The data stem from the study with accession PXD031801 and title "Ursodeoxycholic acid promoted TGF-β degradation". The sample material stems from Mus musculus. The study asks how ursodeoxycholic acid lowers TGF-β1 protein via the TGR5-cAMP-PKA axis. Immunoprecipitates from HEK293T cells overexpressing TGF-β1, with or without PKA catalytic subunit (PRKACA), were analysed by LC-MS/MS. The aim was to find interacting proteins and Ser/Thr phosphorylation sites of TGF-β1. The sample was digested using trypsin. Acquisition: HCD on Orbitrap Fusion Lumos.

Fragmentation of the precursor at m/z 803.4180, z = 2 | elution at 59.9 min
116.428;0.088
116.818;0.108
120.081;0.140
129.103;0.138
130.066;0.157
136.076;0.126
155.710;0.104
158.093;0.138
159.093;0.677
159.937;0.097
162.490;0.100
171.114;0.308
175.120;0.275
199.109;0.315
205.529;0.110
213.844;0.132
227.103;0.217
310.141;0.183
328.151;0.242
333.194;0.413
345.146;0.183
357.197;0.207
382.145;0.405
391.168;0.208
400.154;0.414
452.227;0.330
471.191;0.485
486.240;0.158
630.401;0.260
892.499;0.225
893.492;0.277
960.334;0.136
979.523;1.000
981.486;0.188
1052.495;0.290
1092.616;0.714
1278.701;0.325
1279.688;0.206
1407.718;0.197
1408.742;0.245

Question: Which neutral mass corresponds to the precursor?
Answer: 1604.821 Da, obtained as 2 × (m/z − 1.00728).

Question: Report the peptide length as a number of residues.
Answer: The peptide has 14 residues.

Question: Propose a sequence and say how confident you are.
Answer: TPEWLSFDVTGVVR - 99%

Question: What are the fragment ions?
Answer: [(979.523, "y9"), (1092.616, "y10"), (159.093, "imm W"), (1278.701, "y11"), (199.109, "b2"), (171.114, "a2"), (175.120, "y1"), (630.401, "y6"), (328.151, "b3"), (892.499, "y8"), (227.103, "internal-PE"), (1407.718, "y12"), (310.141, "b3-H2O"), (120.081, "imm F"), (158.093, "y1-NH3")]

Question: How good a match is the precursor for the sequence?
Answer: Error +1.0 ppm vs. calculated m/z 803.4172.